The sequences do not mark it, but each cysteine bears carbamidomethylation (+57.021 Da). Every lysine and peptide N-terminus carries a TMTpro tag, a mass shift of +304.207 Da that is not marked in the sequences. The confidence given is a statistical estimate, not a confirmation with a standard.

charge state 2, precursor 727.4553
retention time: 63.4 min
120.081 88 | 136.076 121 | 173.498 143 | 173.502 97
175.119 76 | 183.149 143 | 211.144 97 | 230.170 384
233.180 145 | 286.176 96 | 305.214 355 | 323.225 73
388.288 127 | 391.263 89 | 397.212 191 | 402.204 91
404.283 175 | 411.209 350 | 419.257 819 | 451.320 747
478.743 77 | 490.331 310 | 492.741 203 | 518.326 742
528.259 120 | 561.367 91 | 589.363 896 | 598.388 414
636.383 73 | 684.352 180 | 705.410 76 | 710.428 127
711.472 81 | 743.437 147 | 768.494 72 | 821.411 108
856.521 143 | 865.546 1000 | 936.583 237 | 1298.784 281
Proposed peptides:
* NVAPGIFK (prob. 0.99)
PTMs: only the fixed ones
Chemical formula: C56[13C]14H114N12[15N]4O16
Calculated monoisotopic mass: 1452.8950 Da
Mass error: +0.7 ppm
Explained intensity: 64%
Residues the ladder does not order: none
Annotation:
865.546,y5
589.363,b3
419.257,b1
451.320,y1
518.326,b2
598.388,y2
305.214,cleaved tag
490.331,a2
936.583,y6
743.437,b5
856.521,b6
561.367,a3
391.263,a1
120.081,immonium F
711.472,y3
768.494,y4

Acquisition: Species sampled: Rattus norvegicus. The digest was prepared with trypsin. The spectra come from Orbitrap Fusion, and fragmentation was by HCD.